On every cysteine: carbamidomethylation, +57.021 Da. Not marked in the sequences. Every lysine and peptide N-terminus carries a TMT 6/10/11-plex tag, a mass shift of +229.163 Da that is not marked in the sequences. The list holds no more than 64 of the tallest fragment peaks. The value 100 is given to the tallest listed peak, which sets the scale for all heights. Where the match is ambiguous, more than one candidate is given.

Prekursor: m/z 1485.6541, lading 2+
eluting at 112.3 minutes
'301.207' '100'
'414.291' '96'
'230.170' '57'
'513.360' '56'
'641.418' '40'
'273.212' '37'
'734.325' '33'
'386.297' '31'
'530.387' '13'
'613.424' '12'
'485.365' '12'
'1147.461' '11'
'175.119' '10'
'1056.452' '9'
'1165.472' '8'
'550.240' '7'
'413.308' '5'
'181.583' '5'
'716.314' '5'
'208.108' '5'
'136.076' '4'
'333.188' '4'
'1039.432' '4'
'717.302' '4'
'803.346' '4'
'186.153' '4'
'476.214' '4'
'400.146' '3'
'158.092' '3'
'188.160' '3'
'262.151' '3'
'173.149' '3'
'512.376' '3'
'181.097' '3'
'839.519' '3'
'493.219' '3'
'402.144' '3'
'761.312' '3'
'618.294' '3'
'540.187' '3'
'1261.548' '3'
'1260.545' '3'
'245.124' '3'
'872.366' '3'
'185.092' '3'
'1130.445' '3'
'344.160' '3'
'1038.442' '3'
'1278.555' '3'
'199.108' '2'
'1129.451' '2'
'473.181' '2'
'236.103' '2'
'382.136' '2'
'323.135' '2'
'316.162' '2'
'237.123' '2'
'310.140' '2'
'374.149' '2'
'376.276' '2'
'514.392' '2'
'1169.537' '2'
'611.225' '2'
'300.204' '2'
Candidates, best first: {"AIVQPTY(+79.97)NSS(+79.97)EILPSCSPSGCASR": 0.20, "AIVQPTYNS(+79.97)SEILPSCS(+79.97)PSGCASR": 0.15, "AIVQPTY(+79.97)NS(+79.97)SEILPSCSPSGCASR": 0.15, "AIVQPTYNSS(+79.97)EILPSCS(+79.97)PSGCASR": 0.15}
Too few site-determining ions to place the modification firmly.
Precursor neutral mass: 2969.294 Da
Peak annotations under the best match:
'301.207' '100' b1
'414.291' '96' b2
'230.170' '57' tag ion
'513.360' '56' b3
'641.418' '40' b4
'273.212' '37' a1
'734.325' '33' y7
'386.297' '31' a2
'530.387' '13' ?
'613.424' '12' a4
'485.365' '12' a3
'1147.461' '11' y11-18
'175.119' '10' y1
'1056.452' '9' ?
'1165.472' '8' y11
'550.240' '7' y5
'413.308' '5' ?
'181.583' '5' ?
'716.314' '5' y7-18
'208.108' '5' ?
'136.076' '4' immonium Y
'333.188' '4' y3
'1039.432' '4' ?
'717.302' '4' y7-17
'803.346' '4' y8-18
'186.153' '4' ?
'476.214' '4' ?
'400.146' '3' ?
'158.092' '3' y1-17
'188.160' '3' ?
'262.151' '3' y2
'173.149' '3' ?
'512.376' '3' ?
'181.097' '3' internal-PT-18
'839.519' '3' b6
'493.219' '3' y4
'402.144' '3' internal-PSGC
'761.312' '3' ?
'618.294' '3' ?
'540.187' '3' ?
'1261.548' '3' y12-18 isotope
'1260.545' '3' y12-18
'245.124' '3' y2-17
'872.366' '3' ?
'185.092' '3' internal-PS
'1130.445' '3' ?
'344.160' '3' ?
'1038.442' '3' ?
'1278.555' '3' y12
'199.108' '2' internal-PT
'1129.451' '2' ?
'473.181' '2' internal-PSGCA
'236.103' '2' ?
'382.136' '2' ?
'323.135' '2' ?
'316.162' '2' y3-17
'237.123' '2' ?
'310.140' '2' ?
'374.149' '2' ?
'376.276' '2' ?
'514.392' '2' ?
'1169.537' '2' ?
'611.225' '2' ?
'300.204' '2' ?

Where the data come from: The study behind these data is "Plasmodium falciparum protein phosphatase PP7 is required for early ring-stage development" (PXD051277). Origin (species): Plasmodium falciparum 3D7. Conditions of this sample: strain: 3D7 DiCre PP7-HA:loxP; material: schizonts (saponin-lysed parasite pellet); medium: RPMI 1640 with Albumax II in human erythrocytes; extract: SMOAC phosphopeptide enrichment, basic reversed-phase fractionation; tmt channels: vehicle (DMSO) vs rapamycin-induced PP7 disruption, 5 each; fraction: fraction 4. Protease used: trypsin. Run on Orbitrap Eclipse, fragmented with HCD.